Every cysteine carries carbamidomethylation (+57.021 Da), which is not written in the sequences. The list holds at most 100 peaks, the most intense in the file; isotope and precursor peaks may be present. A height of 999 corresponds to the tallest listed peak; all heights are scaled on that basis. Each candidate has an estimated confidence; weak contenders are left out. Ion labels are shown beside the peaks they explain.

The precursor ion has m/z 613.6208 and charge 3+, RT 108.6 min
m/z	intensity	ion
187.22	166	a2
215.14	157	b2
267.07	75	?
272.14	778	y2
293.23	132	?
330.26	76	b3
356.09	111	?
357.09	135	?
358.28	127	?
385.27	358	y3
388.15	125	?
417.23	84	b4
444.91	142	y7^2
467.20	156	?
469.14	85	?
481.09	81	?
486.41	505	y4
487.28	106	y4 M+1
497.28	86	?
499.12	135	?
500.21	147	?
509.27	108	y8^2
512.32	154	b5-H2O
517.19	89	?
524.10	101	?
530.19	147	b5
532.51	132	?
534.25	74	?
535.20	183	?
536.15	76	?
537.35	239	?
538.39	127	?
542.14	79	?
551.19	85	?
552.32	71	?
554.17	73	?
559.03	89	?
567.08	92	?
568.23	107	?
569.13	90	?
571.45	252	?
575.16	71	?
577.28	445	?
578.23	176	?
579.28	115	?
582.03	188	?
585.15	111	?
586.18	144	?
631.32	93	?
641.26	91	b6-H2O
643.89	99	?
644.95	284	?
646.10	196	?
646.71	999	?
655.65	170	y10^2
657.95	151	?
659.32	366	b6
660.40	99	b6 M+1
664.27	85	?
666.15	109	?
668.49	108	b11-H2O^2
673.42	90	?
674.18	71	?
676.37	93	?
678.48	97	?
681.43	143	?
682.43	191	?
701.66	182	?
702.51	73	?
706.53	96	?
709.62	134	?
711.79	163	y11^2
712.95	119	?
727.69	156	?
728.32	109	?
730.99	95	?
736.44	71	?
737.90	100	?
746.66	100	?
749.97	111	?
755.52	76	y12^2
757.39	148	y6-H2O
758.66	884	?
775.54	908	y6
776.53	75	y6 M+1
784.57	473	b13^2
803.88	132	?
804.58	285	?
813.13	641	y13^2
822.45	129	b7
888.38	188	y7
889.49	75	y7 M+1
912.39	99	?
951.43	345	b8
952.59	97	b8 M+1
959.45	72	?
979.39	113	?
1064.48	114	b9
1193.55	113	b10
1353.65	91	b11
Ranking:
1) DVDSLEYELECTLPR - 0.99
Mods: only the fixed ones
Calculated monoisotopic mass: 1837.8404 Da
Share of listed intensity explained: 41%
Species: Schizosaccharomyces pombe
Measured neutral mass: 1837.841 Da

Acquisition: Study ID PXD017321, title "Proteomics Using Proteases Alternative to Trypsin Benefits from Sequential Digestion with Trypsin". This one is from Schizosaccharomyces pombe OY26. Sample conditions: strain: oy26; material: whole cell lysate; extract: in-gel digest with AspN. The protease used was Asp-N. Measured on LTQ Orbitrap Elite (CID). The fragment scans are low resolution (about ±0.5 m/z).